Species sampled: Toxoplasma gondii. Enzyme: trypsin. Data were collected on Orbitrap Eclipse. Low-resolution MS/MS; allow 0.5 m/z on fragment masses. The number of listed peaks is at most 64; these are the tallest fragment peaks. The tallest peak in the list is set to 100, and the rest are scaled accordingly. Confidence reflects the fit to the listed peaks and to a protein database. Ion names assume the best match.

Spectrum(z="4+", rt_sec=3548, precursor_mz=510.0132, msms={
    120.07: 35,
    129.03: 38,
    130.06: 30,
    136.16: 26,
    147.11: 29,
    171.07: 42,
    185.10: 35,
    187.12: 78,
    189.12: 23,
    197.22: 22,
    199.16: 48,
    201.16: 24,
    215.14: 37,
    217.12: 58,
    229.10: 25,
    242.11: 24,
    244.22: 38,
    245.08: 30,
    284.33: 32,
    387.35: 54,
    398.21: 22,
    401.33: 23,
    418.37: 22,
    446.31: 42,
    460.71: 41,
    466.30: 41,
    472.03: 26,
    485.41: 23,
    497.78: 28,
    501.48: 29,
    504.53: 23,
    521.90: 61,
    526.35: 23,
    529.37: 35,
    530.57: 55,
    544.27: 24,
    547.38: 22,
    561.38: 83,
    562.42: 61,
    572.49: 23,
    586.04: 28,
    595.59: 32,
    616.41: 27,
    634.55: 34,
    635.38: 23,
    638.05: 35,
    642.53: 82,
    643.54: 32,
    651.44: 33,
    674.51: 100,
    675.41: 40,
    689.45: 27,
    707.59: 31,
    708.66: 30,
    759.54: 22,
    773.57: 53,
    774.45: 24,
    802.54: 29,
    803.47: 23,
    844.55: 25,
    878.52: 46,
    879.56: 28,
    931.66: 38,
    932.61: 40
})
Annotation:
- immonium F, 120.07
- immonium Y, 136.16
- y1, 147.11
- y2, 284.33
- y10^3 or y6^2, 387.35
- y3, 398.21
- a4, 418.37
- b4, 446.31
- y13^3, 497.78
- b5-H2O, 529.37
- b5, 547.38
- y4, 561.38
- b6-H2O, 616.41
- b6, 634.55
- y11^2, 638.05
- y5, 674.51
- y5+i, 675.41
- y6, 773.57
- y6+i, 774.45
- y7, 844.55
- b8, 878.52
- b8+i, 879.56
- y8, 931.66
Peptide: KFGLTSEDVESAVIYNHK [0.99]
Chemical formula: C91H141N23O30
Theoretical neutral mass: 2036.0215 Da
Precursor error: +1.1 ppm
Explained intensity: 38%
Protein match: Uncharacterized protein (TGME49_215430, A0A125YME7)
Protein's organism: Toxoplasma gondii
Order not shown by the fragments: K1-L4, V9-E10